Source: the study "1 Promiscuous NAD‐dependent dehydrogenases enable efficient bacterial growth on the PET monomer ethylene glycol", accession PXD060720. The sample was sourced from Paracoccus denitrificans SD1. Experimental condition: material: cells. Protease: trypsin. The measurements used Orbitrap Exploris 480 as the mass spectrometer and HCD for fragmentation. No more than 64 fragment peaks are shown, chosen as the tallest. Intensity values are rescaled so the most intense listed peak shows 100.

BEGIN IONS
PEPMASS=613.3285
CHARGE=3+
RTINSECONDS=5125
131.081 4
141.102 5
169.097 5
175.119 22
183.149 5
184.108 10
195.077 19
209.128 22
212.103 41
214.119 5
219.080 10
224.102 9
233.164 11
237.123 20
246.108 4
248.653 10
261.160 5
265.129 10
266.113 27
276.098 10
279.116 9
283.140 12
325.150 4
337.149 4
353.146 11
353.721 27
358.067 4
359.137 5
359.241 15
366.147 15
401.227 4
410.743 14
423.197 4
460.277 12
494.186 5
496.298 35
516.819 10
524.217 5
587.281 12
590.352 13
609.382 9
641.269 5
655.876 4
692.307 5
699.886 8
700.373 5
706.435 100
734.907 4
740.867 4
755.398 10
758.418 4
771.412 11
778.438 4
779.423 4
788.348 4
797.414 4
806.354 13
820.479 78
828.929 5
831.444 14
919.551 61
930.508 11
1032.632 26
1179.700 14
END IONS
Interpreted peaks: internal PA-CO 141.102; internal PA 169.097; y1 175.119; a2 184.108; b2-NH3 195.077; b2 212.103; internal VN 214.119; internal SM 219.080; internal FI-CO 233.164; internal SAS 246.108; y4++ 248.653; internal FI 261.160; b3-H2O 265.129; b3-NH3 266.113; internal MF 279.116; b3 283.140; b4-NH3 353.146; y6++ 353.721; y3 359.241; internal SMF 366.147; y7++ 410.743; b5-H2O 423.197; y8++ 460.277; y4 496.298; y9++ 516.819; y10++ 590.352; y5 609.382; b7-H2O 641.269; y11++ 655.876; y6 706.435; y13++ 734.907; b8 806.354; y7 820.479; y8 919.551; y9 1032.632; y10 1179.700
First choice: NPASASMFIVNPLHALR
Confidence in the match: secure, 99%
Modified residues: none; Theoretical neutral mass: 1836.9669 Da; Intensity explained: 77%; Bond coverage: 13 of 16; Protein match: Protease HtpX homolog (htpX, A1AZW2); Residues: 242-258; Protein's organism: Paracoccus denitrificans; Precursor neutral mass: 1836.964 Da; Stretches of unproven order: N1-P2, A5-S6, A15-L16